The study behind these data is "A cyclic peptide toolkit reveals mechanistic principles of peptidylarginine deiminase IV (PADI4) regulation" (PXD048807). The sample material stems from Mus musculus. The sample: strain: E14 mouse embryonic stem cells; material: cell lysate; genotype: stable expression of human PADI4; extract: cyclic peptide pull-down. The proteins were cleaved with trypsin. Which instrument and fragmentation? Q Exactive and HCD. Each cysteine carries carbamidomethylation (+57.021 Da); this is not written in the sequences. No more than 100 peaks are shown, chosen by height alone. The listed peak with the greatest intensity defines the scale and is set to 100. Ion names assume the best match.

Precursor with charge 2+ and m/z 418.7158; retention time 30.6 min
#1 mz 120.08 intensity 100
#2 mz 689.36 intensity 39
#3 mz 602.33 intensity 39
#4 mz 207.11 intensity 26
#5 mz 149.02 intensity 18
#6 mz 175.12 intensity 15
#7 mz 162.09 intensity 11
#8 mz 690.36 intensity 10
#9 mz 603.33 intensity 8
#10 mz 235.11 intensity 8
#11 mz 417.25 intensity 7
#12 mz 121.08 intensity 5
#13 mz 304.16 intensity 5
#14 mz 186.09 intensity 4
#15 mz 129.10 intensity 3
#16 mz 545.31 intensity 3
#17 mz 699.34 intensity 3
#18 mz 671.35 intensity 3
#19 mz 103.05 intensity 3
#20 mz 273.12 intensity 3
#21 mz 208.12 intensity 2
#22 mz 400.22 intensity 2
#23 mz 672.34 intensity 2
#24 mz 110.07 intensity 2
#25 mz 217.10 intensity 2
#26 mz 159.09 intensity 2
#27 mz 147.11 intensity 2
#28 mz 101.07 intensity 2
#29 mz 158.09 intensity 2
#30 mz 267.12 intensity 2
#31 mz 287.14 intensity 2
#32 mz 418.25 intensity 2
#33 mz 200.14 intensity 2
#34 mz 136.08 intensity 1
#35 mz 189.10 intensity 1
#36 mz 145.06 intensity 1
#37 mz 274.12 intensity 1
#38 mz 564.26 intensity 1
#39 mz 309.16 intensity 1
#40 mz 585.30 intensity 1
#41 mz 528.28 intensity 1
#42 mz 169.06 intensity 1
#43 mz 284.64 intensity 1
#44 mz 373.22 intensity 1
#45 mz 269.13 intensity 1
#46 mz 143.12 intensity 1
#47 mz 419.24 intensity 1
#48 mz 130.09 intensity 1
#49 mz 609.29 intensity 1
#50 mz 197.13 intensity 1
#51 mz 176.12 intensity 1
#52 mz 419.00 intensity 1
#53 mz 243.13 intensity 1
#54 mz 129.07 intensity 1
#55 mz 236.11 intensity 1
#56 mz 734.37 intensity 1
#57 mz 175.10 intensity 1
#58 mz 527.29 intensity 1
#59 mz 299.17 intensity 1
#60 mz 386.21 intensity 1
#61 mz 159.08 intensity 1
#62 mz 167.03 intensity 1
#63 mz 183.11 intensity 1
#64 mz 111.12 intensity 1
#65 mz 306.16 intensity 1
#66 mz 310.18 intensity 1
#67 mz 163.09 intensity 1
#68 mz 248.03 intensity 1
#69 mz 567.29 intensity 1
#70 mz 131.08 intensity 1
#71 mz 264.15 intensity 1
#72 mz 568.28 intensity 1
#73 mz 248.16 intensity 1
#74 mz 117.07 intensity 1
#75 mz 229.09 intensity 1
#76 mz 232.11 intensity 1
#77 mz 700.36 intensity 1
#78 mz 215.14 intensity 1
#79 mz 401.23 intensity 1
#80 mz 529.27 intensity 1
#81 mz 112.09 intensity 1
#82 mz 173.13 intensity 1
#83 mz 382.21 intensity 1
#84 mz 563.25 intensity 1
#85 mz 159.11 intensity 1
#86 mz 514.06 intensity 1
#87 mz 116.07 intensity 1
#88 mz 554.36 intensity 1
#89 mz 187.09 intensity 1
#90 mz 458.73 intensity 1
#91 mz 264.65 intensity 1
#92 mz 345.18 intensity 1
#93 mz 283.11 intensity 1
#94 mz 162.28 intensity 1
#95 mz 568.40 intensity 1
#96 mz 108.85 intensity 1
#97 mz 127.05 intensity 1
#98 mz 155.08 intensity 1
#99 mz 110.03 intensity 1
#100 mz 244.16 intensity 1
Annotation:
101.07 → imm Q
112.09 → imm R-NH3
117.07 → internal-SG-CO
120.08 → imm F
121.08 → imm F isotope
127.05 → internal-SG-H2O
145.06 → internal-SG
158.09 → y1-NH3
175.12 → y1
176.12 → y1 isotope
186.09 → internal-GQ
187.09 → internal-GQ isotope
207.11 → a2
208.12 → a2 isotope
215.14 → internal-IE-CO
217.10 → b2-H2O
235.11 → b2
236.11 → b2 isotope
243.13 → internal-IE
264.15 → y4-H2O 2+
264.65 → y4-H2O 2+ isotope
273.12 → internal-SGQ
274.12 → b3-H2O
287.14 → y2-NH3
299.17 → internal-GQI
304.16 → y2
345.18 → y6 2+
386.21 → internal-SGQI
400.22 → y3-NH3
401.23 → y3-NH3 isotope
527.29 → y4-H2O
528.28 → y4-NH3
545.31 → y4
585.30 → y5-NH3
602.33 → y5
603.33 → y5 isotope
671.35 → y6-H2O
672.34 → y6-NH3
689.36 → y6
690.36 → y6 isotope
ID: FSGQIER (99%)
Matched intensity: 76%; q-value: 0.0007; Protein match: Periodic tryptophan protein 1 homolog (Pwp1, Q99LL5); Species: Mus musculus; Order taken from the database: Q4-I5